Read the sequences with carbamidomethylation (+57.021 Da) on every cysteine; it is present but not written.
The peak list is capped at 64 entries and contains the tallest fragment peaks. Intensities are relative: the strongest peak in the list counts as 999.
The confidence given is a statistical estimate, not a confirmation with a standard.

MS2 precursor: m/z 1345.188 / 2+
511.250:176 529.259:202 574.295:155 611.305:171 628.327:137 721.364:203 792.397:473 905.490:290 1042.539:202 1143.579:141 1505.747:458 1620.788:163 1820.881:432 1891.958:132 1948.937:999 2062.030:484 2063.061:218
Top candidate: AINTEVIGASIDSQFTHLAFSNTPR - very high, 99%
Modified residues: none | Molecular formula: C118H185N33O39 | Matched intensity: 96% | Protein match: Peroxiredoxin (CHLRE_02g114600v5, A8I2V3) | Location: 64-88 | Neutral mass: 2688.361 Da | Order not fixed by the main ion series: A1-E5, S10-I11, S13-F15, S21-R25
Interpreted peaks:
| m/z | ion |
|---|---|
| 511.250 | b5-H2O |
| 529.259 | b5 |
| 574.295 | y5 |
| 611.305 | b6-NH3 |
| 628.327 | b6 |
| 721.364 | y6 |
| 792.397 | y7 |
| 905.490 | y8 |
| 1042.539 | y9 |
| 1143.579 | y10 |
| 1505.747 | y13 |
| 1620.788 | y14 |
| 1820.881 | y16 |
| 1891.958 | y17 |
| 1948.937 | y18 |
| 2062.030 | y19 |

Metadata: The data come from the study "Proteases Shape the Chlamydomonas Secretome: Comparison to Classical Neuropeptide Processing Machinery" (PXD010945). The specimen is from Chlamydomonas reinhardtii. Sample conditions: material: soluble secretome of mating gametes; extract: SDS-PAGE gel slice, tryptic digest. Protease for the digest: trypsin. The instrument in this experiment was Orbitrap Fusion.